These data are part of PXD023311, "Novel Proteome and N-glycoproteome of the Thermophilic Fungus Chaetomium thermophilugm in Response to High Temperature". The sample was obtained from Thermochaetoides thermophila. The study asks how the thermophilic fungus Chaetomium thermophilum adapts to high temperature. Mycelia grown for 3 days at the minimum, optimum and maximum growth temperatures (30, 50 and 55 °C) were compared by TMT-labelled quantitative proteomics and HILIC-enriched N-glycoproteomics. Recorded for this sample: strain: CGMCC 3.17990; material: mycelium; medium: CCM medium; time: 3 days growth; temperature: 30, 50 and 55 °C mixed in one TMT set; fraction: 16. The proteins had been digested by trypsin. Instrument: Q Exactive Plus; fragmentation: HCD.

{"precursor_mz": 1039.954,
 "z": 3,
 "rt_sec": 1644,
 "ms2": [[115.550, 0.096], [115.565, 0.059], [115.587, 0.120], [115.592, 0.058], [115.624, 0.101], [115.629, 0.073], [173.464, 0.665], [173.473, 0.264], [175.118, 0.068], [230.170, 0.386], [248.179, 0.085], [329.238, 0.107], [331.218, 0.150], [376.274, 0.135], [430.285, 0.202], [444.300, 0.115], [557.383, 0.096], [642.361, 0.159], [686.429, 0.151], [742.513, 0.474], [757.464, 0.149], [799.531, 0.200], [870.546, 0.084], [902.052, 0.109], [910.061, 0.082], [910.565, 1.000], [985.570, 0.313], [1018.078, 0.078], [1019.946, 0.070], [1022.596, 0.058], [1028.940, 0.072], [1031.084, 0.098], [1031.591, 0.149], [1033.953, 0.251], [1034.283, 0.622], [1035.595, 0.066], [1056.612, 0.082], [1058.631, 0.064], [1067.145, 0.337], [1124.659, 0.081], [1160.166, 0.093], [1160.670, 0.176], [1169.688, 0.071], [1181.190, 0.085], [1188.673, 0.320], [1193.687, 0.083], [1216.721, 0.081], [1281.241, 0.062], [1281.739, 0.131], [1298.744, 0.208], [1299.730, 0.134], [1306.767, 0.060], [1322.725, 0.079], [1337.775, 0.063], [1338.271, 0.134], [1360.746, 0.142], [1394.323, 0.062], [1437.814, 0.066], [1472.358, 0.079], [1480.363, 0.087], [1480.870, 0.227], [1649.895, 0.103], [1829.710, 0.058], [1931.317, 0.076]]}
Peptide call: [TMT6plex]-TLLEAIDAIEPPK[TMT6plex]RPTD[Carbamidomethyl]K[TMT6plex]PLR
Estimated probability: 65%
Runners-up: anything else (35%)
Ions assigned: {"y1": 175.118, "cleaved tag": 230.170, "b1": 331.218, "b2": 444.300, "b3": 557.383, "b4": 686.429, "y4": 742.513, "b5": 757.464, "b6": 870.546, "y11-NH3 2+": 902.052, "y11 2+": 910.565, "b7": 985.570, "precursor-H2O 3+": 1033.953, "precursor-NH3 3+": 1034.283, "b8": 1056.612, "y14-NH3 2+": 1058.631, "y14 2+": 1067.145, "y15 2+": 1124.659, "b9": 1169.688, "y16 2+": 1181.190, "b17 2+": 1188.673, "y17 2+": 1216.721, "y18 2+": 1281.241, "y18 2+ isotope": 1281.739, "b10": 1298.744, "y19 2+": 1337.775, "y19 2+ isotope": 1338.271, "y20 2+": 1394.323, "b20 2+": 1472.358}